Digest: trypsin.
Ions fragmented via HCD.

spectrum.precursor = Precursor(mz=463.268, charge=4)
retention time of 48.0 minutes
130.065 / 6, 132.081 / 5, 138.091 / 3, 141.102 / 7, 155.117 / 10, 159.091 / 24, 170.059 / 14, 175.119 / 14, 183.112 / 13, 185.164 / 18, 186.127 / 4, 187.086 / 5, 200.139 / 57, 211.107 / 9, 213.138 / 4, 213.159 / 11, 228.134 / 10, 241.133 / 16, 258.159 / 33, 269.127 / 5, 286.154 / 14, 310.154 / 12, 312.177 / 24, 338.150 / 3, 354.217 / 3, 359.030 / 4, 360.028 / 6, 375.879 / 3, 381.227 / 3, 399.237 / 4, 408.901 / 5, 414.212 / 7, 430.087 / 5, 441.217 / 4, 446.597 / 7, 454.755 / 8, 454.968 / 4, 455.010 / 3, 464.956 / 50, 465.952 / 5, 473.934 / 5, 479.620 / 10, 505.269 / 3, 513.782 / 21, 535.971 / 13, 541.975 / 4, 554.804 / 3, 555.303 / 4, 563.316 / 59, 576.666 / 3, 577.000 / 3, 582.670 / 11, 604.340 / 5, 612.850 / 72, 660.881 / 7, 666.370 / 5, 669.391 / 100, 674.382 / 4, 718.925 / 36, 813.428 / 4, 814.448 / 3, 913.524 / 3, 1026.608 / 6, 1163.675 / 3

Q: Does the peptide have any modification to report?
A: Negative.

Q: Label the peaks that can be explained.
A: 175.119 (y1 +R) | 312.177 (y2 +H) | 441.217 (y3 +E) | 666.370 (y5 +PK) | 813.428 (y6 +F) | 513.782 (y8^2 +GR) | 563.316 (y9^2 +V) | 375.879 (y9^3) | 612.850 (y10^2 +V) | 408.901 (y10^3) | 669.391 (y11^2 +L) | 446.597 (y11^3) | 718.925 (y12^2 +V) | 479.620 (y12^3) | 228.134 (b2 +NL) | 414.212 (b3 +W) | 505.269 (y8-NH3^2) | 554.804 (y9-NH3^2) | 604.340 (y10-NH3^2) | 660.881 (y11-NH3^2) | 211.107 (b2-NH3) | 200.139 (a2) | 185.164 (internal VL-CO) | 213.159 (internal VL) | 258.159 (internal WV-CO) | 286.154 (internal WV) | 399.237 (internal LWV) | 159.091 (Imm-W) | 555.303 (y9-NH3^2+i)

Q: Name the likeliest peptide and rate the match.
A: NLWVLVVGRFPKEHR
Estimated confidence: near certain

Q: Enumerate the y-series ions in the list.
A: y1, y2, y3, y5, y6, y8, y9, y10, y11 and y12.

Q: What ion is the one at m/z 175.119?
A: The m/z 175.119 peak is y1, meaning the last residue (R), charge 1+.